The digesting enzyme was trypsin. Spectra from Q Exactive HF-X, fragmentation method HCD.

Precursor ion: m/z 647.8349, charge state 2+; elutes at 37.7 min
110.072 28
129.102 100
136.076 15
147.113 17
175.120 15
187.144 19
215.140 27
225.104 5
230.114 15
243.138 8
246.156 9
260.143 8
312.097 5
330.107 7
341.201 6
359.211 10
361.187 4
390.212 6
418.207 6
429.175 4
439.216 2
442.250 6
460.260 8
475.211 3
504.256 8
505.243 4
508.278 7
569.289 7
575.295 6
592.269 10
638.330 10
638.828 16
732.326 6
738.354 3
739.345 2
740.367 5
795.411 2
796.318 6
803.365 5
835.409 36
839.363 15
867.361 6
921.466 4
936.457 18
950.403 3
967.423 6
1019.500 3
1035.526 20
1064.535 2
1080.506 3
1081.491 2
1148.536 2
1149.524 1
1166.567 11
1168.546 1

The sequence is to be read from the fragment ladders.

Precursor (2+) at m/z 647.8349: neutral mass 1293.655 Da.

y ions read from the C-terminal end; the starting point is water plus a proton (19.018):
y1 147.113: +128.095 = K
y3 390.212: +243.099 = possibly D + Q, or E + N, or G + W
y4 504.256: +114.044 = N
y5 575.295: +71.039 = A
y6 738.354: +163.059 = Y
y7 835.409: +97.055 = P
y8 936.457: +101.048 = T
y9 1035.526: +99.069 = V
y10 1166.567: +131.041 = M
What is left from the last y ion to MH+: 128.10 = K

b ions read from the N-terminal end; the starting point is a proton (1.007):
b2 260.143: +259.136 = possibly K + M
b3 359.211: +99.068 = V
b4 460.260: +101.049 = T

So far the sequence reads KMVTPYAN[243.099]K, with masses in place of the unread parts.

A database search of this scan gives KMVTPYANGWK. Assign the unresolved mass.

GW weighs 243.101, for the gap of 243.099.
Calculated mass 1293.654 Da; observed 1293.655 Da.

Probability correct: 0.99
Fragment assignments: y1-H2O at 129.102; Imm-Y at 136.076; y1 at 147.113; b2 at 260.143; b3-H2O at 341.201; b3 at 359.211; y3 at 390.212; y7^2+ at 418.207; b4-H2O at 442.250; b4 at 460.260; y4 at 504.256; y5 at 575.295; prec-H2O^2+ at 638.828; y6 at 738.354; y7 at 835.409; y8 at 936.457; y9 at 1035.526; y10 at 1166.567